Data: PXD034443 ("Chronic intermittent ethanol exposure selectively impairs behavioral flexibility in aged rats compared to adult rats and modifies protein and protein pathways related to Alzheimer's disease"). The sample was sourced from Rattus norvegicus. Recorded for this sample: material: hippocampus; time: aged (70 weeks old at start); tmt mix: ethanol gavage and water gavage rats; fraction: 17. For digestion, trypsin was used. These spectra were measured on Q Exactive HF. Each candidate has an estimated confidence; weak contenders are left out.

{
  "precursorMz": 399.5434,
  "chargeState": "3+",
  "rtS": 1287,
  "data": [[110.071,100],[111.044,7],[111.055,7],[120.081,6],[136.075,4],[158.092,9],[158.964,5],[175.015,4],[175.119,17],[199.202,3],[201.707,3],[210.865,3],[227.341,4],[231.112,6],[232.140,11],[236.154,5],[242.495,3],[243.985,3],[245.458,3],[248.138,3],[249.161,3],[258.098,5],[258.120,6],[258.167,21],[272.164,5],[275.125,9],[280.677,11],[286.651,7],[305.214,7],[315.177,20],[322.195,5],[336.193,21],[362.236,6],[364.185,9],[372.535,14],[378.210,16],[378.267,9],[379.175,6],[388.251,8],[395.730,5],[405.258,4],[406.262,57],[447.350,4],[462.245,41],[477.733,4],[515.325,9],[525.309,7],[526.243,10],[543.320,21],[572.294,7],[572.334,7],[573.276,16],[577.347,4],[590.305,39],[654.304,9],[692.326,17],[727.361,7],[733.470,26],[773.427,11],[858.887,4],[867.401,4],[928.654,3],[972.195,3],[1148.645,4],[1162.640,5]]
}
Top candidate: (+304.21)-THQFM(+15.99)GR
Probability: 0.99
Modified residues: a TMTpro tag on the N-terminus and oxidation on M5
Calculated mass: 1195.6093 Da
Precursor mass error: -0.7 ppm
Intensity explained: 59%
Annotation:
mz,ion
110.071,imm. H
406.262,b1
462.245,y4-64
590.305,y5-64
543.320,b2
336.193,b3^2
315.177,y3-64
175.119,y1
378.210,precursor-64^3
232.140,y2
526.243,y4
654.304,y5
158.092,y1-17
515.325,a2
378.267,a1
525.309,b2-18
727.361,y6-64
305.214,intact tag
379.175,y3
120.081,imm. F
272.164,b2^2